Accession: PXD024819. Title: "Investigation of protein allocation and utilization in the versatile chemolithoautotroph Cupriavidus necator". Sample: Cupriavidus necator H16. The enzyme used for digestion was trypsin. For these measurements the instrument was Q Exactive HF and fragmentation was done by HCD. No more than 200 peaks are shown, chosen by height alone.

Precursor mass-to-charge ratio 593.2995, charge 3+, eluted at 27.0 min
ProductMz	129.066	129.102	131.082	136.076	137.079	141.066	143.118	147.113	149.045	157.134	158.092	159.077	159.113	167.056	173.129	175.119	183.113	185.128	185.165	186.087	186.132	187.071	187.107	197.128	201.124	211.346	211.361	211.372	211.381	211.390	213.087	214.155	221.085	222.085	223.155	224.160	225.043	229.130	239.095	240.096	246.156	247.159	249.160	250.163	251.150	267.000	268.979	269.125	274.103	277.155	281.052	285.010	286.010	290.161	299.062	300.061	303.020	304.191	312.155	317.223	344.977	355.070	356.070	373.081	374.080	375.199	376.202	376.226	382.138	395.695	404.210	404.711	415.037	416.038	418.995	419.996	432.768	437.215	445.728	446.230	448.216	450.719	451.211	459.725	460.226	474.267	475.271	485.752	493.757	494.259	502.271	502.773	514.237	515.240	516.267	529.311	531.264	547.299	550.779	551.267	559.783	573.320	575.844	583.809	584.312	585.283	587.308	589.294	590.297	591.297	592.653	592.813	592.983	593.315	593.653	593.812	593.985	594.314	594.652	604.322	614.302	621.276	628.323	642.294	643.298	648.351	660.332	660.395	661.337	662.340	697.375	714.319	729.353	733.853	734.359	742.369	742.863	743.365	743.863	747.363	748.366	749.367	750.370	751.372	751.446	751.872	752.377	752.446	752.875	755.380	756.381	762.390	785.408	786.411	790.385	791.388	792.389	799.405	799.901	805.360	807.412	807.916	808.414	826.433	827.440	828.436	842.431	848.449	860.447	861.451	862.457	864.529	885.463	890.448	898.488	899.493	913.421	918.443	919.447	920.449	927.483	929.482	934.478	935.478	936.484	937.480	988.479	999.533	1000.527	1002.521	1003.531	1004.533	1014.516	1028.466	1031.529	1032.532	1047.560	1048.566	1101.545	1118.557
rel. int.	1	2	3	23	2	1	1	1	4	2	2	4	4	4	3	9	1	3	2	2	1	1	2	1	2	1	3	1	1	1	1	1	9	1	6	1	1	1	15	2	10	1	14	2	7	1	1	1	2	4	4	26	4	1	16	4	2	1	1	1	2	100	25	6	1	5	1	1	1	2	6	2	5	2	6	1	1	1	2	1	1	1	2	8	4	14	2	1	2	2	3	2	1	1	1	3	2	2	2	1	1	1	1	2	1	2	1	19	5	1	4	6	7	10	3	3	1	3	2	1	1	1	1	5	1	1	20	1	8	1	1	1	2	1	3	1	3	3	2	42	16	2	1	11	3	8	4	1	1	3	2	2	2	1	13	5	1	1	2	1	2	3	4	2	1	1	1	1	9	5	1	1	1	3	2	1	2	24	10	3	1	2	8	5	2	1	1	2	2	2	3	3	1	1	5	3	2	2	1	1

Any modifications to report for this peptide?
No reportable modification.

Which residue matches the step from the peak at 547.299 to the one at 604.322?
The spacing of 57.023 matches glycine (G), whose residue mass is 57.021.

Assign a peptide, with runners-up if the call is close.
YLNRGGEQLSADVEAR (0.99)

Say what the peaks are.
175.119: y1, 246.156: y2, 375.199: y3, 474.267: y4, 589.294: y5, 660.332: y6, 747.363: y7, 860.447: y8, 751.372: y14^2+, 807.916: y15^2+, 277.155: b2, 547.299: b4, 604.322: b5, 790.385: b7, 395.695: b7^2+, 918.443: b8, 459.725: b8^2+, 1031.529: b9, 516.267: b9^2+, 1118.557: b10, 559.783: b10^2+, 158.092: y1-NH3, 229.130: y2-NH3, 729.353: y7-H2O, 842.431: y8-H2O, 485.752: y9-H2O^2+, 742.369: y14-H2O^2+, 742.863: y14-NH3^2+, 799.405: y15-NH3^2+, 450.719: b8-H2O^2+, 451.211: b8-NH3^2+, 550.779: b10-H2O^2+, 551.267: b10-NH3^2+, 249.160: a2, 762.390: a7, 890.448: a8, 1003.531: a9, 131.082: SA-CO internal, 141.066: SA-H2O internal, 159.077: SA internal, 173.129: LS-CO internal, 183.113: LS-H2O internal, 187.071: GE internal, 201.124: LS internal, 274.103: SAD internal, 136.076: Y immonium, 137.079: Y immonium isotope, 247.159: y2 isotope, 250.163: a2 isotope, 376.202: y3 isotope, 460.226: b8^2+ isotope, 475.271: y4 isotope, 590.297: y5 isotope, 591.297: y5 2nd isotope, 661.337: y6 isotope, 662.340: y6 2nd isotope, 743.365: y14-NH3^2+ isotope, 743.863: y14-NH3^2+ 2nd isotope, 748.366: y7 isotope, 749.367: y7 2nd isotope, 750.370: y7 3rd isotope, 751.872: y14^2+ isotope, 752.377: y14^2+ 2nd isotope, 752.875: y14^2+ 3rd isotope, 791.388: b7 isotope, 792.389: b7 2nd isotope, 808.414: y15^2+ isotope, 861.451: y8 isotope, 862.457: y8 2nd isotope, 919.447: b8 isotope, 920.449: b8 2nd isotope, 1004.533: a9 isotope, 1032.532: b9 isotope

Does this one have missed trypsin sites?
1, on the C-terminal side of R4.